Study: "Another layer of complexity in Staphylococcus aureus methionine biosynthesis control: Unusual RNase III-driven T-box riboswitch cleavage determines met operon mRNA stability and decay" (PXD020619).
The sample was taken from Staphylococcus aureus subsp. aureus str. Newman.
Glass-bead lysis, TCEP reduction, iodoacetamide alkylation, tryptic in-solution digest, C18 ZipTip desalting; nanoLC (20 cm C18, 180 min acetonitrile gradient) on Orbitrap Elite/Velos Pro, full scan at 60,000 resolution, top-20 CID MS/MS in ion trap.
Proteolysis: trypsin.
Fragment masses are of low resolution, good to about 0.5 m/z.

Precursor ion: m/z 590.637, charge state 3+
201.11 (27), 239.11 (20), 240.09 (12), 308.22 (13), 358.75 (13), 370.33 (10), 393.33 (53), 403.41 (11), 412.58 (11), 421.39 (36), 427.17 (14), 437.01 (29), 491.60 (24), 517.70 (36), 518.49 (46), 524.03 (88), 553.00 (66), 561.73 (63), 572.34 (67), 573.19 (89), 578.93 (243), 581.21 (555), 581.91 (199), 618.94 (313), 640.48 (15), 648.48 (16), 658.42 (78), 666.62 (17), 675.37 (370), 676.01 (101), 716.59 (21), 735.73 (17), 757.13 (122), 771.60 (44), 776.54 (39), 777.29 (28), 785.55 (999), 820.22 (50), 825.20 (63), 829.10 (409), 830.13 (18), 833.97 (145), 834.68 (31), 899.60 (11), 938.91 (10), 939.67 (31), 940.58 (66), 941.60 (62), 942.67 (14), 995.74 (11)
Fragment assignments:
y14 2+: 785.55
y15 2+: 829.10
y12 2+: 675.37
y11 2+: 618.94
y13 2+: 757.13
y14 3+: 524.03
y10 2+: 561.73
y14-H2O 2+: 776.54
b4: 421.39
y8 2+: 437.01
b2: 201.11
Sequence: LSGYINSYGVHSIHGR[Label:13C(6)15N(4)] [near certain]
PTMs: a heavy SILAC label on R16; Formula: C72[13C]6H118N20[15N]4O23; Monoisotopic mass: 1768.8884 Da; Explained intensity: 52%; Source protein: Pyruvate ferredoxin oxidoreductase, beta subunit (porB, A0A0H3KCH0); Location: 54-69; Organism: Staphylococcus aureus; Residues the ladder does not order: S7-Y8, G9-R16